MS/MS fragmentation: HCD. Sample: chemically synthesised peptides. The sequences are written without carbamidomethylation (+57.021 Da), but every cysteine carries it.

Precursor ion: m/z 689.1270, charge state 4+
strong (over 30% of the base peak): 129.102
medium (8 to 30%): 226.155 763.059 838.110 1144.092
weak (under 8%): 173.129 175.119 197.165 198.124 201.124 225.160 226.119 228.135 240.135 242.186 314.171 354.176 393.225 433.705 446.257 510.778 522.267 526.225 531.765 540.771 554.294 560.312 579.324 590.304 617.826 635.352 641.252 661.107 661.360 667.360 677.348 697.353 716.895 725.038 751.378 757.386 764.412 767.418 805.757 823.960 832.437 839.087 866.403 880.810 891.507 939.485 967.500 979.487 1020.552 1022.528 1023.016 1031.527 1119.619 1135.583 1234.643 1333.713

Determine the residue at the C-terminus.
The residue is arginine (R).

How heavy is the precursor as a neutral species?
(m/z − 1.00728) × 4 = 2752.479 Da.

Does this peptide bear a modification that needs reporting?
Negative.

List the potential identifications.
IKPKPQQGDDITVVDVEKQIEAFR (99%)

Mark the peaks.
mz,ion
763.06,y20+++
838.11,y22+++
226.16,int KP
1144.09,y20++
242.19,b2
767.42,y13++
667.36,y11++
226.12,int PQ
1234.64,y10
635.35,y5
617.83,y10++
891.51,y7
393.23,y3
560.31,y9++
967.50,y17++
522.27,y4
1020.55,y8
805.76,y21+++
716.90,y12++
1031.53,y18++
446.26,y7++
1023.02,y18-NH3++
1333.71,y11
175.12,y1
354.18,int PQQ
201.12,int TV
823.96,y14++
1119.62,y9
641.25,int PQQGDD
661.36,b12++
880.81,y23+++
554.29,b10++
225.16,b2-NH3
526.23,int PQQGD
173.13,int TV-CO
510.78,y8++
1022.53,y18-H2O++
314.17,int VVD
198.12,int PQ-CO
579.32,int PKPQQ

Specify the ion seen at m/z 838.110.
It is y22+++ at m/z 838.110: the last 22 residues (PKPQQGDDITVVDVEKQIEAFR), charge 3+.

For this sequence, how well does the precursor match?
Using the theoretical m/z of 689.1263, one obtains an error of +1.1 ppm.

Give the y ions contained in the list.
y1, y3, y4, y5, y7, y8, y9, y10, y11, y12, y13, y14, y17, y18, y20, y21, y22 and y23.

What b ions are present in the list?
b2, b10 and b12.